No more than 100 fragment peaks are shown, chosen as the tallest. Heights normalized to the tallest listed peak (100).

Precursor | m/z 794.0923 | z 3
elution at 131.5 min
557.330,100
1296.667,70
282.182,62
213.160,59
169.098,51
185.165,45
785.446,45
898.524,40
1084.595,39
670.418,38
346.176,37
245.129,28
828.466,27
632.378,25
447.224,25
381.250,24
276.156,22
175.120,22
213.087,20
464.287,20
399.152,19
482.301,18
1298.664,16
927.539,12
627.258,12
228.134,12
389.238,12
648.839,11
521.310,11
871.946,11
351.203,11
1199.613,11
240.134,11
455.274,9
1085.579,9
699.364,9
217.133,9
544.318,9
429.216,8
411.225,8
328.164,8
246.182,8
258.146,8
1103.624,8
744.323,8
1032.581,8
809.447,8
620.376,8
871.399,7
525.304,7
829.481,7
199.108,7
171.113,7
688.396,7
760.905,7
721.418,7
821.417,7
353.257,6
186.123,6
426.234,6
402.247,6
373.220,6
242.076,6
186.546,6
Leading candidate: GSLPALVTPFTPDGELDLPALEK (0.99)
Molecular formula: C109H174N24O35
Monoisotopic mass: 2379.2573 Da
Precursor error: -1.0 ppm
Matched intensity: 55%
Cleavages seen: 14 of 22
Protein match: 4-hydroxy-tetrahydrodipicolinate synthase (dapA, A1AZX2)
Protein positions: 4-26
Organism: Paracoccus denitrificans
Fragment matches:
* 557.33 = y5
* 1296.67 = b13
* 282.18 = internal LPA
* 785.45 = y7
* 898.52 = y8
* 1084.60 = b11
* 670.42 = y6
* 346.18 = internal TPF
* 447.22 = internal TPFT
* 381.25 = internal PALV
* 276.16 = y2
* 399.15 = internal PDGE
* 627.26 = internal PDGELD
* 389.24 = y3
* 648.84 = y12^2
* 521.31 = b6-H2O
* 871.95 = y16^2
* 1199.61 = y11
* 240.13 = b3-H2O
* 699.36 = y13^2
* 411.23 = internal PALE
* 328.16 = internal TPF-H2O
* 258.15 = b3
* 620.38 = b7-H2O
* 721.42 = b8-H2O
* 821.42 = y15^2
* 426.23 = b5
Looks chimeric with: VLVQVTATDVIHAWTIPAFAVK, charge 3, m/z 793.79; its peaks: b2 213.16, y2 246.18, y4 464.29, y6 632.38, y9 1032.58, y10 1103.62

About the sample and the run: Organism: Paracoccus denitrificans PD1222. Protein cleavage by trypsin. The peptides were measured on Q Exactive.